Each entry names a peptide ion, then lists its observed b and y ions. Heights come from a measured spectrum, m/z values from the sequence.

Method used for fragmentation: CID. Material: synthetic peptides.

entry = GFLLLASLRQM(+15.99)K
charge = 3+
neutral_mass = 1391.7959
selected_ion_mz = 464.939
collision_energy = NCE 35
# mass,Relative intensity,Annotation
147.11,1,y1
205.10,12,b2
289.66,1,y4(2+)
294.15,1,y2
318.18,10,b3
346.20,1,y5(2+)
389.72,5,y6(2+)
422.21,3,y3
425.23,12,y7(2+)
431.27,7,b4
481.78,18,y8(2+)
538.32,61,y9(2+)
544.35,4,b5
550.33,2,b10(2+)
578.31,1,y4
594.86,100,y10(2+)
615.39,2,b6
623.85,1,b11(2+)
668.39,1,y11(2+)
691.39,1,y5
702.42,2,b7
815.50,1,b8
849.46,1,y7
971.60,1,b9
1075.63,1,y9
END

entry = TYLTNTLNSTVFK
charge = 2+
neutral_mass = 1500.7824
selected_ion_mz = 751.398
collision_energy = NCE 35
# mass,Relative intensity,Annotation
265.12,33,b2
294.18,18,y2
348.19,2,y6(2+)
378.20,21,b3
393.25,9,y3
479.25,18,b4
494.30,18,y4
512.28,2,y9(2+)
562.80,3,y10(2+)
581.33,27,y5
593.29,8,b5
619.34,60,y11(2+)
694.34,12,b6
695.37,59,y6
700.87,4,y12(2+)
807.42,7,b7
808.46,53,y7
909.50,44,y8
921.47,7,b8
1008.50,8,b9
1023.55,63,y9
1109.55,5,b10
1124.59,100,y10
1208.62,12,b11
1237.68,61,y11
1355.68,12,b12
1400.74,1,y12
END

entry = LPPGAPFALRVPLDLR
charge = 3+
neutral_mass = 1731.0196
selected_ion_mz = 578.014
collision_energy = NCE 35
# mass,Relative intensity,Annotation
175.12,1,y1
202.12,1,y3(2+)
211.14,3,b2
288.20,7,y2
307.19,1,y5(2+)
308.20,1,b3
356.72,1,y6(2+)
365.22,1,b4
403.23,1,y3
434.77,1,y7(2+)
436.26,1,b5
491.31,1,y8(2+)
510.80,1,b10(2+)
516.31,1,y4
526.83,1,y9(2+)
533.31,1,b6
560.34,2,b11(2+)
600.37,1,y10(2+)
608.86,1,b12(2+)
613.37,1,y5
648.89,2,y11(2+)
665.41,1,b13(2+)
680.38,1,b7
684.41,1,y12(2+)
712.44,1,y6
712.92,2,y13(2+)
722.92,7,b14(2+)
751.41,1,b8
761.45,100,y14(2+)
779.46,1,b15(2+)
809.98,1,y15(2+)
864.50,1,b9
868.54,1,y7
981.62,1,y8
1020.60,1,b10
1119.67,1,b11
END

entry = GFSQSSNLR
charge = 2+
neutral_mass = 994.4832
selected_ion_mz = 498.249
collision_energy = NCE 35
# mass,Relative intensity,Annotation
175.12,2,y1
205.10,6,b2
245.14,1,y4(2+)
288.20,5,y2
288.66,5,y5(2+)
292.13,4,b3
352.69,2,y6(2+)
396.20,25,y7(2+)
402.25,9,y3
420.19,4,b4
469.74,1,y8(2+)
489.28,100,y4
507.22,2,b5
576.31,23,y5
594.25,1,b6
704.37,7,y6
708.29,2,b7
791.40,16,y7
821.38,2,b8
END

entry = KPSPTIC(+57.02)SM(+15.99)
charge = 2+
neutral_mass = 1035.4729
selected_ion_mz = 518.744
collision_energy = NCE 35
# mass,Relative intensity,Annotation
166.05,46,y1
226.15,20,b2
253.09,36,y2
256.15,1,b5(2+)
313.19,11,b3
392.70,3,b7(2+)
410.24,2,b4
413.12,73,y3
436.22,1,b8(2+)
511.29,8,b5
526.20,2,y4
624.37,100,b6
627.25,2,y5
724.30,25,y6
784.40,62,b7
811.33,21,y7
871.43,30,b8
908.39,1,y8
END

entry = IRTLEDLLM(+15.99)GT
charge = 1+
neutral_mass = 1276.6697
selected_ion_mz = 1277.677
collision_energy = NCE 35
# mass,Relative intensity,Annotation
371.24,1,b3
437.21,1,y4
484.32,1,b4
550.29,1,y5
613.37,19,b5
665.32,1,y6
728.39,100,b6
794.36,1,y7
841.48,2,b7
907.44,1,y8
954.56,6,b8
1008.49,1,y9
1101.60,6,b9
1158.62,9,b10
1164.59,1,y10
END

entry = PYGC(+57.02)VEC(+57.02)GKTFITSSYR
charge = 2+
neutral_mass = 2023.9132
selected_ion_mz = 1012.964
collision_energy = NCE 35
# mass,Relative intensity,Annotation
318.14,2,b3
338.18,2,y2
425.21,8,y3
478.18,11,b4
512.25,16,y4
526.22,4,b9(2+)
577.24,11,b5
580.31,3,y10(2+)
613.29,53,y5
650.28,4,b11(2+)
660.32,10,y11(2+)
706.29,29,b6
724.85,12,y12(2+)
726.38,44,y6
757.34,5,b13(2+)
774.38,4,y13(2+)
800.86,5,b14(2+)
844.38,1,b15(2+)
854.40,27,y14(2+)
866.32,26,b7
873.45,64,y7
882.91,98,y15(2+)
923.34,13,b8
964.44,71,y16(2+)
974.49,99,y8
1051.43,31,b9
1102.59,25,y9
1152.48,12,b10
1159.61,62,y10
1299.55,28,b11
1319.64,100,y11
1412.63,45,b12
1448.68,83,y12
1513.68,18,b13
1547.75,24,y13
1600.71,9,b14
1687.75,3,b15
1707.78,8,y14
1764.80,12,y15
1850.81,9,b16
END

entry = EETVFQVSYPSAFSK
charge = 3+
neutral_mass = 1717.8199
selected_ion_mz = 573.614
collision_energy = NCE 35
# mass,Relative intensity,Annotation
234.14,1,y2
259.09,2,b2
270.14,1,y5(2+)
318.67,22,y6(2+)
360.14,2,b3
381.21,2,y3
400.20,13,y7(2+)
443.72,10,y8(2+)
452.25,18,y4
459.21,5,b4
493.25,20,y9(2+)
539.28,9,y5
557.28,28,y10(2+)
606.28,3,b5
630.82,67,y11(2+)
636.34,100,y6
680.35,9,y12(2+)
730.87,65,y13(2+)
734.34,16,b6
795.40,4,y14(2+)
799.40,23,y7
833.40,7,b7
886.43,21,y8
920.44,4,b8
985.50,6,y9
1083.50,2,b9
END